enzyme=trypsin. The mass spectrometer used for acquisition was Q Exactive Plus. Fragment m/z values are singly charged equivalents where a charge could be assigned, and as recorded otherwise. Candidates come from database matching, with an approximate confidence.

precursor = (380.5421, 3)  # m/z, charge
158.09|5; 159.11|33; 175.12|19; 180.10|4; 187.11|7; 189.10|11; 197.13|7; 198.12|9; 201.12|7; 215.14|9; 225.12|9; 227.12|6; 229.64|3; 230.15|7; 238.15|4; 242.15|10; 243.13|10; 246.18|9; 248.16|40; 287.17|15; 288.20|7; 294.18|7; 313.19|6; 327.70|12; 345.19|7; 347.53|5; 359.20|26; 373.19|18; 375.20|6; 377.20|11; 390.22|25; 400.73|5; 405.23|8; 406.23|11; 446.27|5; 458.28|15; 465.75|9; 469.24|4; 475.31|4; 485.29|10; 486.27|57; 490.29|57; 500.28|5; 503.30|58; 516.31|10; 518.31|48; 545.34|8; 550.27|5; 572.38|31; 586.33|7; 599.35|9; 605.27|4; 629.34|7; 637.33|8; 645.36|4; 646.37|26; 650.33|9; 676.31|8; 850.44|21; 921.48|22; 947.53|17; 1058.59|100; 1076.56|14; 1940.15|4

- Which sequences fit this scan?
  KFNLM(ox)LETK (confidence 0.99)

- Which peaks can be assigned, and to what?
  y3-H2O 2+ 180.10
y3 2+ 189.10
y2-H2O 230.15
y2 248.16
y3-H2O 359.20
b3-NH3 373.19
internal FNL 375.20
y3 377.20
b3 390.22
a4 475.31
b4-H2O 485.29
b4-NH3 486.27
y4 490.29
b4 503.30
b5-CH4SO 586.33
y5 637.33
b5 650.33
y8-CH4SO 947.53